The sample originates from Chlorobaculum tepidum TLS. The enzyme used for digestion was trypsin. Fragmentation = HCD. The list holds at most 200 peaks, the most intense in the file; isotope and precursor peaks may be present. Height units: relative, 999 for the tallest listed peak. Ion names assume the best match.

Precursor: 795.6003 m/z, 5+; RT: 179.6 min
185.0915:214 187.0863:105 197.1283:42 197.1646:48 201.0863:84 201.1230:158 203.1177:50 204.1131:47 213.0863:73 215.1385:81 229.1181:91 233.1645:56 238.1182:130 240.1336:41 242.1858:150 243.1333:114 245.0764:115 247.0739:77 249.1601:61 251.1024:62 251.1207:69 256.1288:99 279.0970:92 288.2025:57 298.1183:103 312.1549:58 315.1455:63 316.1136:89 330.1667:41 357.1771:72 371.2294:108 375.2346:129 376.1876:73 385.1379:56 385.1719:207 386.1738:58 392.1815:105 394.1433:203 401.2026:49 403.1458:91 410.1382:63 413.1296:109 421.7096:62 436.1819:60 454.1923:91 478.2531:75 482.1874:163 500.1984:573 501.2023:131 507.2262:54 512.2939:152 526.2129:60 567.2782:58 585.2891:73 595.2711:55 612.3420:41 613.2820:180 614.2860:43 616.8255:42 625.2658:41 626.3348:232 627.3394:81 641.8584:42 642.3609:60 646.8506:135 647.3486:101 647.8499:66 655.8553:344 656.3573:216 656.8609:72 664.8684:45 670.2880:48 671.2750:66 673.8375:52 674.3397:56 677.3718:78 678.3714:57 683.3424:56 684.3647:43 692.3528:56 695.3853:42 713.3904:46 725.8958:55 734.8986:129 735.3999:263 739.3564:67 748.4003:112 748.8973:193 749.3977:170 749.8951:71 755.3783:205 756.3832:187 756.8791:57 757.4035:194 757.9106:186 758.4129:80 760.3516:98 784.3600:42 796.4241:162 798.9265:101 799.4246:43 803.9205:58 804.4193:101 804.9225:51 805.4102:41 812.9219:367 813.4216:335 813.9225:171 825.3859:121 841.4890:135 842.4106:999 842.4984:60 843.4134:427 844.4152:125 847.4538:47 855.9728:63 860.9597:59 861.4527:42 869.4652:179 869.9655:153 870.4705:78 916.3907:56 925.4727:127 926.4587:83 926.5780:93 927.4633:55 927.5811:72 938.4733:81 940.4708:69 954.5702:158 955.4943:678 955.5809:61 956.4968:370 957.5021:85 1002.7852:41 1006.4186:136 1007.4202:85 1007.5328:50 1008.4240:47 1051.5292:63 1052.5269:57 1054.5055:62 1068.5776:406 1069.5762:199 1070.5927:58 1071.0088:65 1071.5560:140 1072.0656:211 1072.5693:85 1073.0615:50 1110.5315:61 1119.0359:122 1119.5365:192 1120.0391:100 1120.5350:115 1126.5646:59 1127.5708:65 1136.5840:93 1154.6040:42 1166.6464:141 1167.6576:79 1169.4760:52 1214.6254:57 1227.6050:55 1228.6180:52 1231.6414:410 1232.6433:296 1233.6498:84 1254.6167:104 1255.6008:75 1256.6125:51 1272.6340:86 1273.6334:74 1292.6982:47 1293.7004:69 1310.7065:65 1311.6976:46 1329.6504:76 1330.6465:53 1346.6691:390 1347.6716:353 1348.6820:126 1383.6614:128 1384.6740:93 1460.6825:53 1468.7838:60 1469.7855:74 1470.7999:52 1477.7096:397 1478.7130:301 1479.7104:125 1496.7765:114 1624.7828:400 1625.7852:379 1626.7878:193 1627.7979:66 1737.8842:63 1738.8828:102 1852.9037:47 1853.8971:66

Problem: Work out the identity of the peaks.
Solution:
m/z 288.2025: y2
m/z 375.2346: y3
m/z 512.2939: y4
m/z 626.3348: y5
m/z 755.3783: y6
m/z 842.4106: y7
m/z 421.7096: y7(2+)
m/z 955.4943: y8
m/z 478.2531: y8(2+)
m/z 1068.5776: y9
m/z 1231.6414: y10
m/z 1346.6691: y11
m/z 673.8375: y11(2+)
m/z 1477.7096: y12
m/z 739.3564: y12(2+)
m/z 1624.7828: y13
m/z 1852.9037: y15
m/z 1119.0359: y19(2+)
m/z 242.1858: b2
m/z 371.2294: b3
m/z 841.4890: b7
m/z 954.5702: b8
m/z 1166.6464: b10
m/z 612.3420: b11(2+)
m/z 1310.7065: b12
m/z 655.8553: b12(2+)
m/z 1496.7765: b13
m/z 748.8973: b13(2+)
m/z 812.9219: b14(2+)
m/z 869.4652: b15(2+)
m/z 825.3859: y7-NH3
m/z 938.4733: y8-NH3
m/z 1214.6254: y10-NH3
m/z 1329.6504: y11-NH3
m/z 1460.6825: y12-NH3
m/z 1292.6982: b12-H2O
m/z 646.8506: b12-H2O(2+)
m/z 803.9205: b14-H2O(2+)
m/z 804.4193: b14-NH3(2+)
m/z 860.9597: b15-NH3(2+)
m/z 926.5780: a8
m/z 1468.7838: a13
m/z 185.0915: int PS
m/z 201.0863: int AE
m/z 201.1230: int TV
m/z 213.0863: int PD
m/z 229.1181: int DI
m/z 238.1182: int PSA-H2O
m/z 245.0764: int ED
m/z 247.0739: int MD
m/z 251.1024: int DY-CO
m/z 256.1288: int PSA
m/z 279.0970: int DY
m/z 312.1549: int ETV-H2O
m/z 315.1455: int WQ
m/z 316.1136: int AED
m/z 330.1667: int ETV
m/z 376.1876: int DIF
m/z 385.1719: int PSAE
m/z 392.1815: int DYL
m/z 394.1433: int FMD
m/z 403.1458: int SAED
m/z 410.1382: int MDY
m/z 500.1984: int PSAED
m/z 507.2262: int DIFM
m/z 613.2820: int PSAEDI
m/z 671.2750: int PDGSWQ
m/z 386.1738: int PSAE+i
m/z 501.2023: int PSAED+i
m/z 614.2860: int PSAEDI+i
m/z 627.3394: y5+i
m/z 647.3486: b12-H2O(2+)+i
m/z 647.8499: b12-H2O(2+)+2i
m/z 656.3573: b12(2+)+i
m/z 656.8609: b12(2+)+2i
m/z 674.3397: y11(2+)+i
m/z 749.3977: b13(2+)+i
m/z 749.8951: b13(2+)+2i
m/z 756.3832: y6+i
m/z 804.9225: b14-NH3(2+)+i
m/z 813.4216: b14(2+)+i
m/z 813.9225: b14(2+)+2i
m/z 842.4984: b7+i
m/z 843.4134: y7+i
m/z 844.4152: y7+2i
m/z 869.9655: b15(2+)+i
m/z 870.4705: b15(2+)+2i
m/z 927.5811: a8+i
m/z 955.5809: b8+i
m/z 956.4968: y8+i
m/z 957.5021: y8+2i
m/z 1069.5762: y9+i
m/z 1119.5365: y19(2+)+i
m/z 1120.0391: y19(2+)+2i
m/z 1120.5350: y19(2+)+3i
m/z 1167.6576: b10+i
m/z 1232.6433: y10+i
m/z 1233.6498: y10+2i
m/z 1293.7004: b12-H2O+i
m/z 1330.6465: y11-NH3+i
m/z 1347.6716: y11+i
m/z 1348.6820: y11+2i
m/z 1469.7855: a13+i
m/z 1470.7999: a13+2i
m/z 1478.7130: y12+i
m/z 1479.7104: y12+2i
m/z 1625.7852: y13+i
m/z 1626.7878: y13+2i
m/z 1627.7979: y13+3i
m/z 1853.8971: y15+i

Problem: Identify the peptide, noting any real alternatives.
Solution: LKETVNRLPDGSWQLPSAEDIFMDYLLSENHSIR - 99%